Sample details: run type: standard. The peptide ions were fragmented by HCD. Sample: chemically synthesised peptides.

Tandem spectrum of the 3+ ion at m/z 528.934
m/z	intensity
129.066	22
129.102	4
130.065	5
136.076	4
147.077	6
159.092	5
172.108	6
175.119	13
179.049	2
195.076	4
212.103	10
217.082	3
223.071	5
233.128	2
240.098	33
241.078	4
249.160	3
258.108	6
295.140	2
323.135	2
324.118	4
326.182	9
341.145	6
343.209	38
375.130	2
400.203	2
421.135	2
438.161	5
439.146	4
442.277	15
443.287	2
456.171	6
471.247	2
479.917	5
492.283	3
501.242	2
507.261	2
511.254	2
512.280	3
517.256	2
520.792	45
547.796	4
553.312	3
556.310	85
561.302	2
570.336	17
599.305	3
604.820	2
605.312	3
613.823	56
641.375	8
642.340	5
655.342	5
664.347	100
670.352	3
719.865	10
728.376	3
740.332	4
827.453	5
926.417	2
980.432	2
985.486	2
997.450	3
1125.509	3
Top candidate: EQTDAGRWAQVPAR
Conf.: almost certain
Chemical formula: C67H105N23O22; Bonds covered: 12 of 13; Precursor neutral mass: 1583.780 Da; Order taken from the database: P12-A13
Interpreted peaks:
129.066	22	int. AG
129.102	4	unassigned
130.065	5	unassigned
136.076	4	unassigned
147.077	6	unassigned
159.092	5	immonium W
172.108	6	y3^2
175.119	13	y1
179.049	2	unassigned
195.076	4	unassigned
212.103	10	unassigned
217.082	3	int. TD
223.071	5	unassigned
233.128	2	unassigned
240.098	33	b2-H2O
241.078	4	unassigned
249.160	3	unassigned
258.108	6	b2
295.140	2	unassigned
323.135	2	unassigned
324.118	4	unassigned
326.182	9	y3-NH3
341.145	6	b3-H2O
343.209	38	y3
375.130	2	unassigned
400.203	2	unassigned
421.135	2	unassigned
438.161	5	unassigned
439.146	4	unassigned
442.277	15	y4
443.287	2	unassigned
456.171	6	b4-H2O
471.247	2	int. AGRW
479.917	5	unassigned
492.283	3	y8^2
501.242	2	unassigned
507.261	2	unassigned
511.254	2	unassigned
512.280	3	y9-NH3^2
517.256	2	unassigned
520.792	45	y9^2
547.796	4	y10-NH3^2
553.312	3	y5-NH3
556.310	85	y10^2
561.302	2	unassigned
570.336	17	y5
599.305	3	unassigned
604.820	2	y11-H2O^2
605.312	3	y11-NH3^2
613.823	56	y11^2
641.375	8	y6
642.340	5	unassigned
655.342	5	y12-H2O^2
664.347	100	y12^2
670.352	3	unassigned
719.865	10	y13-NH3^2
728.376	3	y13^2
740.332	4	b7-H2O
827.453	5	y7
926.417	2	b8-H2O
980.432	2	unassigned
985.486	2	unassigned
997.450	3	b9-H2O
1125.509	3	b10-H2O